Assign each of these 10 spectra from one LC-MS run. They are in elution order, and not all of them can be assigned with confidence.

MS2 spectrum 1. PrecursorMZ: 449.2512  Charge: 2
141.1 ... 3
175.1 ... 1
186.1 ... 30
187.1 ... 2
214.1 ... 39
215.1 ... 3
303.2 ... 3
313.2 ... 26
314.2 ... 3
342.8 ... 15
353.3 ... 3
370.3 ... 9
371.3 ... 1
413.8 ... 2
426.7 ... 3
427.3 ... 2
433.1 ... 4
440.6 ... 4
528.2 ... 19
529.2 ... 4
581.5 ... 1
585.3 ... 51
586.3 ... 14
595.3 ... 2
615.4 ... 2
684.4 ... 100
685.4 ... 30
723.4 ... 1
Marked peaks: [(175.1, "y1"), (303.2, "y3"), (528.2, "y5"), (585.3, "y6"), (684.4, "y7"), (342.8, "y7++"), (214.1, "b2"), (313.2, "b3"), (370.3, "b4"), (595.3, "b6"), (723.4, "b8"), (186.1, "a2"), (371.3, "b4 isotope"), (529.2, "y5 isotope"), (586.3, "y6 isotope"), (685.4, "y7 isotope")]
Likeliest peptide: (cam)-GVVGPQGAR (0.65)

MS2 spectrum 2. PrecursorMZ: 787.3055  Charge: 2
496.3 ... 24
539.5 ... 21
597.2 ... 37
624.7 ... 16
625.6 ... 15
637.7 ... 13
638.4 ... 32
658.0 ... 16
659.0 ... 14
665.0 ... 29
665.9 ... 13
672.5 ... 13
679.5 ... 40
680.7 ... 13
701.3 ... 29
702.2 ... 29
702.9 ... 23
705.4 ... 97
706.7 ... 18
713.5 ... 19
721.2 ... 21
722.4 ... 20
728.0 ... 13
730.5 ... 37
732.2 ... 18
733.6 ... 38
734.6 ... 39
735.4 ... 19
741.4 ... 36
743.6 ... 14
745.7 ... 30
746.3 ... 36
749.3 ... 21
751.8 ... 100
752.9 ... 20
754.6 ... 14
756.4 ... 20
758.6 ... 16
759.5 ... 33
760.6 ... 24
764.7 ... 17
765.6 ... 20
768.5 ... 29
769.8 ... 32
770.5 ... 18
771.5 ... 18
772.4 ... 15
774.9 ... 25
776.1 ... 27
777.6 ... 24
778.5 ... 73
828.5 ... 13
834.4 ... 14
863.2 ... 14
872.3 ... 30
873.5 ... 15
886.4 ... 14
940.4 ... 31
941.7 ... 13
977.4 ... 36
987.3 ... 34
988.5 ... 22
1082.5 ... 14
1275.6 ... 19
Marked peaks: [(496.3, "y4"), (597.2, "y5"), (872.3, "y7"), (987.3, "y8"), (1275.6, "y10"), (638.4, "y10++"), (730.5, "y12++"), (702.2, "b6"), (977.4, "b8"), (778.5, "prec-H2O++"), (873.5, "y7 isotope"), (988.5, "y8 isotope")]
Likeliest peptide: (cam)-GPSC(cam)QDC(cam)DTGYTR (0.45)

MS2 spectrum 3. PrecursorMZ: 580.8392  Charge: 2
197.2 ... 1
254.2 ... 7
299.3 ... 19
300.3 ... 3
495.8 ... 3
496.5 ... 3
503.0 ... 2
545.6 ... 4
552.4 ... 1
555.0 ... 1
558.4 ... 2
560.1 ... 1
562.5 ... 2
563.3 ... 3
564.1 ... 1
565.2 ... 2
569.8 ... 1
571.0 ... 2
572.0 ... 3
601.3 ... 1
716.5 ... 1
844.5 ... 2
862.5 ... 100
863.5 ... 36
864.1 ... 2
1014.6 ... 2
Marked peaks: [(862.5, "y8"), (495.8, "y9++"), (299.3, "b2"), (1014.6, "b9"), (572.0, "prec-H2O++"), (863.5, "y8 isotope")]
Likeliest peptide: (cam)-LKPYGALVDK (0.35)

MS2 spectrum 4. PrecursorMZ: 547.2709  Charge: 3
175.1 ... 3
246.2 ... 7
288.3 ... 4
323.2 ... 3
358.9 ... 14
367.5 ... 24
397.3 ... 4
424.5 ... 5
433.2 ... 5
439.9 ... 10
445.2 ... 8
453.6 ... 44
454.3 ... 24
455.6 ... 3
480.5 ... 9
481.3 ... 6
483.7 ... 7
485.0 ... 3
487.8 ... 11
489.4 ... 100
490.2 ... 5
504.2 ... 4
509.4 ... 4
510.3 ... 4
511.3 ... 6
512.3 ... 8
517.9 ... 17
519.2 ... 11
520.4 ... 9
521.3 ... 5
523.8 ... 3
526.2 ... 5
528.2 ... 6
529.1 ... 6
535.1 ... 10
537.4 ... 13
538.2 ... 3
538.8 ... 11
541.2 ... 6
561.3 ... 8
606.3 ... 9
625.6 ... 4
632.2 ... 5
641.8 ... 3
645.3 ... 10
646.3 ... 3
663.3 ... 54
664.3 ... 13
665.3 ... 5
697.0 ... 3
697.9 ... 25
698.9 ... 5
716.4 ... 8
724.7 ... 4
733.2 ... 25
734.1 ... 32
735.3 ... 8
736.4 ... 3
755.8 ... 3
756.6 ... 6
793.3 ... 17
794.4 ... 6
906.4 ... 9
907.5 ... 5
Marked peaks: [(175.1, "y1"), (246.2, "y2"), (519.2, "y4"), (606.3, "y5"), (663.3, "y6"), (734.1, "y7"), (367.5, "y7++"), (756.6, "y14++"), (793.3, "b7"), (397.3, "b7++"), (906.4, "b8"), (453.6, "b8++"), (489.4, "b9++"), (517.9, "b10++"), (561.3, "b11++"), (697.9, "b13++"), (733.2, "b14++"), (645.3, "y6-H2O"), (664.3, "y6 isotope"), (735.3, "y7 isotope"), (794.4, "b7 isotope"), (907.5, "b8 isotope")]
Likeliest peptide: (cam)-AHNQDLGLAGSC(cam)LAR (0.50); alternatively AHNQD(cam)LGLAGSC(cam)LAR (0.15); alternatively AH(cam)NQDLGLAGSC(cam)LAR (0.10)
Localization is not certain.

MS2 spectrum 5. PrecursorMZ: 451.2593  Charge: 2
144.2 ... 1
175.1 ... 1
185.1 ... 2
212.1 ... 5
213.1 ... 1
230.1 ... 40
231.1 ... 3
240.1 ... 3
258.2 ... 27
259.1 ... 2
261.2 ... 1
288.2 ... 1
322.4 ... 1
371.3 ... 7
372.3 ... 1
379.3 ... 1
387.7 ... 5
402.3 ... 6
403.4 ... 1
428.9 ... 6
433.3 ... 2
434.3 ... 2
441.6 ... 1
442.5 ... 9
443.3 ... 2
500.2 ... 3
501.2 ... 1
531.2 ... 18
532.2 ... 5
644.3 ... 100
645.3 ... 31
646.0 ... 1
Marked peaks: [(175.1, "y1"), (402.3, "y3"), (531.2, "y4"), (644.3, "y5"), (258.2, "b2"), (371.3, "b3"), (500.2, "b4"), (240.1, "b2-H2O"), (230.1, "a2"), (442.5, "prec-H2O++"), (372.3, "b3 isotope"), (403.4, "y3 isotope"), (501.2, "b4 isotope"), (532.2, "y4 isotope"), (645.3, "y5 isotope")]
Likeliest peptide: (cam)-SILENLR (0.85)
Monoisotopic mass: 900.5029 Da; Error: +1.3 ppm; Backbone bonds with an ion: 4 of 6; Protein: Fibrinogen beta chain (FGB, P02675); Location: 200-206; Taxon: Homo sapiens

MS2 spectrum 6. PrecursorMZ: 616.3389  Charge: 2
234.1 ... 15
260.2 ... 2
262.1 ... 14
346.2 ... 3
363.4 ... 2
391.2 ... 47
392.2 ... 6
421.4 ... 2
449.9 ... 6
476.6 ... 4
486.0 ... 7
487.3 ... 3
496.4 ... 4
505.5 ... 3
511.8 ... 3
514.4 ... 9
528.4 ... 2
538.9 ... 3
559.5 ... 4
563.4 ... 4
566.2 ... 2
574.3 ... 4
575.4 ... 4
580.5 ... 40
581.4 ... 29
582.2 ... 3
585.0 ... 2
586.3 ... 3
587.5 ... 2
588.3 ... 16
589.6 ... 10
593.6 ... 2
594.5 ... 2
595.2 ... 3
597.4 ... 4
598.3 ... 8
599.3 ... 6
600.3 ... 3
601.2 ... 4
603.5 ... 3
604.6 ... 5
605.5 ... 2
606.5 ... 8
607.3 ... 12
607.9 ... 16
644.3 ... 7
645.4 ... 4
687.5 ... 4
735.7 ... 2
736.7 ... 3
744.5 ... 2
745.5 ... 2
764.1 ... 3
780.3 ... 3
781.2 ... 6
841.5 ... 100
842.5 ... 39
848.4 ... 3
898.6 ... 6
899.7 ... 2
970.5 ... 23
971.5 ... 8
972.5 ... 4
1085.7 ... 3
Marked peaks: [(260.2, "y2"), (487.3, "y4"), (588.3, "y5"), (687.5, "y6"), (744.5, "y7"), (841.5, "y8"), (970.5, "y9"), (262.1, "b2"), (391.2, "b3"), (644.3, "b6"), (1085.7, "b10"), (234.1, "a2"), (607.3, "prec-H2O++"), (392.2, "b3 isotope"), (842.5, "y8 isotope"), (971.5, "y9 isotope")]
Likeliest peptide: (cam)-GFEPGVTNILK (0.70)

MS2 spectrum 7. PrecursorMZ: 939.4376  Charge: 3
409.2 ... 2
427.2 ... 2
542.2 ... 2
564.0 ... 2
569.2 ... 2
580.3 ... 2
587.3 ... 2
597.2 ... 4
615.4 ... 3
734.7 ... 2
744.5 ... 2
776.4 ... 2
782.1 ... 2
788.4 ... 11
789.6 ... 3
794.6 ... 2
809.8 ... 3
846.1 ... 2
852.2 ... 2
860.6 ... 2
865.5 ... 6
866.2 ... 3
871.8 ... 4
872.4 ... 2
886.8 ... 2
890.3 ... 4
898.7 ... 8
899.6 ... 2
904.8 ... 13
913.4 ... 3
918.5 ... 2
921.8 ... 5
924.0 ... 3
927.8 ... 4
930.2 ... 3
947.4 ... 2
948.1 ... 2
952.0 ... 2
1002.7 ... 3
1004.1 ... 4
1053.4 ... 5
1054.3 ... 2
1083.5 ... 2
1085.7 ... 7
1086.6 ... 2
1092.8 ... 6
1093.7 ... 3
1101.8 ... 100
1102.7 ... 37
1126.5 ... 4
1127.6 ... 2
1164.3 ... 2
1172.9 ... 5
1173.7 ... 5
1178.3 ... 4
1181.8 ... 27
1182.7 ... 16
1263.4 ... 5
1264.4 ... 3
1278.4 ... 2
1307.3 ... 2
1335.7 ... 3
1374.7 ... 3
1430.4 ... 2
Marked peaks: [(1126.5, "y9"), (564.0, "y9++"), (1002.7, "y17++"), (1101.8, "y19++"), (1181.8, "y20++"), (788.4, "y20+++"), (1263.4, "y21++"), (615.4, "b5"), (1085.7, "b19++"), (597.2, "b5-H2O"), (1127.6, "y9 isotope")]
Likeliest peptide: FGSYC(cam)PTTC(cam)GIADFLSTYQTKVD(cam)K (0.20); alternatively FGSYC(cam)PTTC(cam)GIADFLSTYQTK(cam)VDK (0.15)
Localization is not certain.

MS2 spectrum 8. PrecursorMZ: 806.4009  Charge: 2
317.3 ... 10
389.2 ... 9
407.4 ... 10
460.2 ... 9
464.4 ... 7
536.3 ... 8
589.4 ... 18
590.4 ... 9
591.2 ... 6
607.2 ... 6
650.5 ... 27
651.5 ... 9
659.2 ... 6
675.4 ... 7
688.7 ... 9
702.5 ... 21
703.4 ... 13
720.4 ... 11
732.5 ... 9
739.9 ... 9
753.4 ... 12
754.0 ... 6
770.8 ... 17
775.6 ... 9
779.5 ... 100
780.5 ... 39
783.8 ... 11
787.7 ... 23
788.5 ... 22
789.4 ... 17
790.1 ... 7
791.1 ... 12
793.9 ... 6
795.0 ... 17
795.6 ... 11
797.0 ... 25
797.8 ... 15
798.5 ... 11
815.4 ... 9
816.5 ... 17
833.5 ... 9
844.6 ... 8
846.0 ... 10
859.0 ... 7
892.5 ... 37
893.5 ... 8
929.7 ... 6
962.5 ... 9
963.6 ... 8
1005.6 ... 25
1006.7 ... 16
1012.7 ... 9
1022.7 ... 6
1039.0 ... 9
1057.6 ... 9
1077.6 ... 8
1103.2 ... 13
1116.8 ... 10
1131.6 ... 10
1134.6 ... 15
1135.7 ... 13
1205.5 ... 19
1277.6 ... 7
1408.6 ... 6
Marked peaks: no ion series assigned
Likeliest peptide: no peptide assigned

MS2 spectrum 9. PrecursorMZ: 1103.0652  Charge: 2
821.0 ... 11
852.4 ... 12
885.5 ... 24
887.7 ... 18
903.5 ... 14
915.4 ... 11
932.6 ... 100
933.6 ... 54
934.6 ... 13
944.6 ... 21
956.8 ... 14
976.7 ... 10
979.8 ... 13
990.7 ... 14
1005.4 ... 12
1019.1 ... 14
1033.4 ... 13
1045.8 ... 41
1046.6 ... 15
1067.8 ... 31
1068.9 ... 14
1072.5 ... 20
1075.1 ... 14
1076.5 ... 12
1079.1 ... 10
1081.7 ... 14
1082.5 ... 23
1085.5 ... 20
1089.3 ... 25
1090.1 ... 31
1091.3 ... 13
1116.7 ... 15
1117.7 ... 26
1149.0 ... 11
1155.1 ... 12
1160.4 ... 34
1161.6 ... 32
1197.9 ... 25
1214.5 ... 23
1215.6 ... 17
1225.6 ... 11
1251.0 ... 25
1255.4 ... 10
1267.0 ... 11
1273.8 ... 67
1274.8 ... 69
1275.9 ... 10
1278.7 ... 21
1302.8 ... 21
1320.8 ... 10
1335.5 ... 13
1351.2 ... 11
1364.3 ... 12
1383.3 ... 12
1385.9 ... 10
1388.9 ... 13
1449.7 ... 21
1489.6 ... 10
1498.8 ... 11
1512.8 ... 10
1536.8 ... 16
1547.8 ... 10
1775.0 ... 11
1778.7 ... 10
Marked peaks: [(932.6, "y8"), (1045.8, "y9"), (1116.7, "y10"), (1302.8, "y11"), (1449.7, "y12"), (1536.8, "y13"), (903.5, "b7"), (1160.4, "b9"), (1273.8, "b10"), (1775.0, "b14"), (915.4, "y8-NH3"), (885.5, "b7-H2O"), (944.6, "y16++ or b15++"), (933.6, "y8 isotope"), (1046.6, "y9 isotope")]
Likeliest peptide: (cam)-FLVHDSFWALPEQFLGNK (0.35)

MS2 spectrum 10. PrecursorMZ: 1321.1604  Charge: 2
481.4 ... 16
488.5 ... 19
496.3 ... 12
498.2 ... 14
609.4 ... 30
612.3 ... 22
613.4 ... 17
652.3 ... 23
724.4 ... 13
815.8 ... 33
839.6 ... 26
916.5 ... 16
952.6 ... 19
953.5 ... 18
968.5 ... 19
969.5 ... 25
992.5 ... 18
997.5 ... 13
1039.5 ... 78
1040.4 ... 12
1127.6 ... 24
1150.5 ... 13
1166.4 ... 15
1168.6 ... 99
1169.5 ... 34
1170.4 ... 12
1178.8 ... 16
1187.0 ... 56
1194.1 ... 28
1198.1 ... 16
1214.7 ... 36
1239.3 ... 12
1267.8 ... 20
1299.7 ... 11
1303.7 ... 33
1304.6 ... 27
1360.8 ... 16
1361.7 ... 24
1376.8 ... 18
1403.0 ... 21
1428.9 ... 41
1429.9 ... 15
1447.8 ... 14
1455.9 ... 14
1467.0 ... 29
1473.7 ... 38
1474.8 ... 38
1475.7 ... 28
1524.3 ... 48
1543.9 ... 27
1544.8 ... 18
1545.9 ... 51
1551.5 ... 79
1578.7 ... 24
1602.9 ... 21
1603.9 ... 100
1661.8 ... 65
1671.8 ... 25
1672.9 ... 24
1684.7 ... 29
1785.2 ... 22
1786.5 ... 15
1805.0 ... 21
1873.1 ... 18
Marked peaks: [(496.3, "y4"), (609.4, "y5"), (724.4, "y6"), (968.5, "y8"), (1039.5, "y9"), (1168.6, "y10"), (1428.9, "y12"), (1543.9, "y13"), (1671.8, "y14"), (1187.0, "y21++"), (612.3, "b5"), (1360.8, "b12"), (1473.7, "b13"), (1602.9, "b14"), (1150.5, "y10-H2O"), (481.4, "b4-H2O"), (652.3, "b6-NH3"), (952.6, "b9-H2O"), (1455.9, "b13-H2O"), (839.6, "y7 or b8-H2O"), (1040.4, "y9 isotope"), (1169.5, "y10 isotope"), (1429.9, "y12 isotope"), (1474.8, "b13 isotope"), (1544.8, "y13 isotope"), (1672.9, "y14 isotope")]
Likeliest peptide: (cam)-VLTQIGTSIQDFIEAEDDLSSFR (0.70)

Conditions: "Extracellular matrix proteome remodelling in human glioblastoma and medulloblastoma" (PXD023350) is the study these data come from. Sampled organism(s): Homo sapiens. Sample details: material: brain tissue; extract: decellularized extracellular matrix. Proteins were digested with trypsin. Acquisition details: instrument LTQ Orbitrap Velos, fragmentation CID. Expect fragment mass errors of up to 0.5 m/z.